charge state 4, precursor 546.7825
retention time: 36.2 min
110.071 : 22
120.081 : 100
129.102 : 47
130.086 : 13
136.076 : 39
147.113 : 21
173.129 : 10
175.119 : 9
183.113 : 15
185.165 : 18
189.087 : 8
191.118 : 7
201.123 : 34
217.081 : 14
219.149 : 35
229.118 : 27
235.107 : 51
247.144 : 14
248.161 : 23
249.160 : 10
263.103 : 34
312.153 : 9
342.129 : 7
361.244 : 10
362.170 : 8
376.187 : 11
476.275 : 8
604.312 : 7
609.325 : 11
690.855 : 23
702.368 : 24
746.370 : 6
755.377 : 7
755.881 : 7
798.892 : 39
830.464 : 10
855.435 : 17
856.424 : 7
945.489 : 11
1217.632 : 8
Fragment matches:
y1+ +K	147.113
y2+ +T	248.161
y3+ +I	361.244
y4+ +D	476.275
y6+ +PE	702.368
y7+ +K	830.464
y8+ +D	945.489
y11+ +GSK	1217.632
y11++	609.325
y12++ +Y	690.855
y13++ +E	755.377
y14++ +S	798.892
y15++ +I	855.435
b2+ +ID	229.118
b3+ +F	376.187
y1-H2O+	129.102
y1-NH3+	130.086
y13-H2O++	746.370
a2+	201.123
internal SE-CO	189.087
internal SE	217.081
internal FV-CO	219.149
internal DF-CO	235.107
internal FV	247.144
internal DF	263.103
internal PED	342.129
internal DFV	362.170
F immonium	120.081
Y immonium	136.076
y13++ M+1	755.881
Top candidate: IDFVISEYGSKDKPEDITK
Estimated confidence: 0.99
Calculated mass: 2183.0998 Da
Intensity explained: 85%
Bonds covered: 14 of 18
Stretches of unproven order: I1-D2, G9-K11, P14-E15

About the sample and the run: Sample details: run type: standard. Fragmentation technique: HCD. The peptides are synthetic standards.